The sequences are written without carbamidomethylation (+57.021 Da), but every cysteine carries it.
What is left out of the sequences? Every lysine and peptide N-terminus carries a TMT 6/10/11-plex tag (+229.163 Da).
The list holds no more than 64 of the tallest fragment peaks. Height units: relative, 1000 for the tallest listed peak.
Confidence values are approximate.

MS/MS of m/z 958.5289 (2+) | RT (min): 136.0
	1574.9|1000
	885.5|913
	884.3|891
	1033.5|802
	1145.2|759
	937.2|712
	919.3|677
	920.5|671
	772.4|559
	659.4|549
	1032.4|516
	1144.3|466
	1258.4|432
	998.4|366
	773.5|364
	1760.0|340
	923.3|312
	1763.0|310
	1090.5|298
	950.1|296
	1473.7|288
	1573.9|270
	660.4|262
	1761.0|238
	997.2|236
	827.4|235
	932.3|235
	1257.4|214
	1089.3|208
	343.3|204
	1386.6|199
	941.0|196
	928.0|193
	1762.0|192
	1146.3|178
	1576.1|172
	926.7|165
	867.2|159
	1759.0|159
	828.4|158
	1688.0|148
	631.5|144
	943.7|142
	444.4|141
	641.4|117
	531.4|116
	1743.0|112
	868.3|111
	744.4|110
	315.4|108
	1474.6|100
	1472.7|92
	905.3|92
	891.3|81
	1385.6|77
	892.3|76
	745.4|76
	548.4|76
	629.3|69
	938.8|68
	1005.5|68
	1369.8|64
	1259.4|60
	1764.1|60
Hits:
#1 ITSQIFIGPTYYQR	very high
Calculated mass: 1915.0406 Da
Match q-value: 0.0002
Source protein: DNA-directed RNA polymerase II subunit RPB2 (POLR2B, P30876)
Location: 1037-1050
Species: Homo sapiens
Stretches of unproven order: P9-R14
Interpreted peaks: 884.3 y7 | 919.3 b6 | 772.4 b5 | 659.4 b4 | 1032.4 b7 | 1144.3 y9 | 773.5 b5 13C | 1573.9 y13 | 660.4 b4 13C | 997.2 y8 | 827.4 y6 | 1257.4 y10 | 1089.3 b8 | 343.3 b1 | 867.2 y7-17 | 828.4 y6 13C | 641.4 b4-18 | 531.4 b3 | 868.3 y7-17 13C | 744.4 a5 | 1472.7 y12 | 891.3 a6 | 1385.6 y11

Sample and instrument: Sample from Homo sapiens. Recorded for this sample: run type: fraction series; material: hiPSC-derived pancreatic endocrine cells and adult pancreatic islets (mixed in TMT pool); extract: basic pH reversed-phase peptide fraction. Protein digestion was performed with trypsin. Instrument used: Orbitrap Fusion. Fragmentation used: CID. Low-resolution MS/MS; allow 0.5 m/z on fragment masses.